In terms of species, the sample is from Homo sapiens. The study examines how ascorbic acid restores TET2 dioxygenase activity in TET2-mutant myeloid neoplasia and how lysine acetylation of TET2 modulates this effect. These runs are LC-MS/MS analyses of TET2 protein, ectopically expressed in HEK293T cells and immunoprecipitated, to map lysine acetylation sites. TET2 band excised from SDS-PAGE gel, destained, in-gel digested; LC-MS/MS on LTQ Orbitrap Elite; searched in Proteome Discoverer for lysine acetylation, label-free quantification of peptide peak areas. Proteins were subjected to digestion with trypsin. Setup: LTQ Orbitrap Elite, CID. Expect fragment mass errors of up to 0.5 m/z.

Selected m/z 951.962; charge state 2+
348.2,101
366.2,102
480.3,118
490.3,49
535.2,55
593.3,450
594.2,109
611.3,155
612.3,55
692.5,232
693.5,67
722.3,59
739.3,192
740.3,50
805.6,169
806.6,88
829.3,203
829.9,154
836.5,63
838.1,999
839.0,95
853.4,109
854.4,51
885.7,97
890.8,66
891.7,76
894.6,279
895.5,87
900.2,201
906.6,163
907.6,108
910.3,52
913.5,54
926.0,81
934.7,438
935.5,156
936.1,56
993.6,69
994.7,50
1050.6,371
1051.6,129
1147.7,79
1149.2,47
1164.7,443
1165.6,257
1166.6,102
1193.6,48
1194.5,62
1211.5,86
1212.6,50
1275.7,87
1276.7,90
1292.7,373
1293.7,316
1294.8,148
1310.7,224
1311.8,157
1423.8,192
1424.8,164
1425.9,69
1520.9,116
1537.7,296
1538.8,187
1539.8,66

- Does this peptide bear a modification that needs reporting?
  Nope.

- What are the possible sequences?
  DLHNMQNGSTLVCTLTR [0.99]

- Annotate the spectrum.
  348.2 b3-18, 366.2 b3, 480.3 b4, 490.3 y4, 593.3 y5 or b5-18, 611.3 b5, 612.3 b5 13C, 692.5 y6, 693.5 y6 13C, 722.3 b6-17, 739.3 b6, 740.3 b6 13C, 805.6 y7, 806.6 y7 13C, 836.5 b7-17, 838.1 y15^2, 853.4 b7, 854.4 b7 13C, 885.7 y16-18^2, 894.6 y16^2, 906.6 y8, 907.6 y8 13C, 910.3 b8, 993.6 y9, 994.7 y9 13C, 1050.6 y10, 1051.6 y10 13C, 1147.7 y11-17, 1164.7 y11, 1165.6 y11 13C, 1193.6 b11-18, 1194.5 b11-17, 1211.5 b11, 1212.6 b11 13C, 1275.7 y12-17, 1292.7 y12, 1293.7 y12 13C, 1310.7 b12, 1311.8 b12 13C, 1423.8 y13, 1424.8 y13 13C, 1537.7 y14, 1538.8 y14 13C

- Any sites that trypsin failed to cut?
  None.

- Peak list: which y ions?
  y4, y6, y7, y8, y9, y10, y11, y12, y13, y14, y15 and y16.

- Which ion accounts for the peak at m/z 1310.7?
  The annotation at m/z 1310.7 is b12, which stands for the first 12 residues (DLHNMQNGSTLV), charge 1+.